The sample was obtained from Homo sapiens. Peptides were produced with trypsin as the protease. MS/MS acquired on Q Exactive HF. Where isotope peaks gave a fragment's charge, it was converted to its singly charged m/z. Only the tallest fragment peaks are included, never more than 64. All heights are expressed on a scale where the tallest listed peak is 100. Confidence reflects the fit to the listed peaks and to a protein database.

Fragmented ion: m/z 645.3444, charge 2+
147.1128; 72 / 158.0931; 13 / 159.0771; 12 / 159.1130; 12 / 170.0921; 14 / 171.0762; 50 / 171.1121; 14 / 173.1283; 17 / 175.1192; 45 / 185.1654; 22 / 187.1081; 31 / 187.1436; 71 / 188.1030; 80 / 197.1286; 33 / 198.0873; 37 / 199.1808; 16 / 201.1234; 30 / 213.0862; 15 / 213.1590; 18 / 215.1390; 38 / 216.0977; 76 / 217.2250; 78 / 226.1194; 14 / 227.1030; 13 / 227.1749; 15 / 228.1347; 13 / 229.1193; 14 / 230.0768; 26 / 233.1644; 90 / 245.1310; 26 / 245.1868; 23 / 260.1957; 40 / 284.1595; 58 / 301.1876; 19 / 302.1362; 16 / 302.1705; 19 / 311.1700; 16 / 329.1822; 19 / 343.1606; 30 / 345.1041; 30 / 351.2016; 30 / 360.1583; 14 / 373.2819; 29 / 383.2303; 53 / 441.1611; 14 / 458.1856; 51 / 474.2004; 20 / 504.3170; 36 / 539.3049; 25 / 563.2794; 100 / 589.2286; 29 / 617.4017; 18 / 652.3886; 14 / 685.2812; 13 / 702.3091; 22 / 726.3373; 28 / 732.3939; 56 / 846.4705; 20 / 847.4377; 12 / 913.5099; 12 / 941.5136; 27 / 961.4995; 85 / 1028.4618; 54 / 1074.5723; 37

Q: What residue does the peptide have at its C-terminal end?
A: K = lysine.

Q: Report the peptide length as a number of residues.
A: Peptide length = 11 residues.

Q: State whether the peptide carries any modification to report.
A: No, none to report.

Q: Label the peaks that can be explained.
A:
- 147.1128: y1+
- 260.1957: y2+
- 373.2819: y3+
- 504.3170: y4+
- 617.4017: y5+
- 846.4705: y7+
- 961.4995: y8+
- 1074.5723: y9+
- 216.0977: b2+
- 329.1822: b3+
- 198.0873: b2-H2O+
- 311.1700: b3-H2O+
- 188.1030: a2+
- 301.1876: a3+
- 343.1606: internal LDN
- 345.1041: internal DND
- 360.1583: internal DIM
- 458.1856: internal LDND
- 474.2004: internal NDIM

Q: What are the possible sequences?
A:
#1 NTLDNDIMLIK (prob. 0.99)

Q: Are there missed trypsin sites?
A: No, none.

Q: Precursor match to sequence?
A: That is an error of +3.5 ppm, since the calculated m/z is 645.3421.

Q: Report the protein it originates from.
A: Trypsin (P00761, Sus scrofa), residues 87 to 97.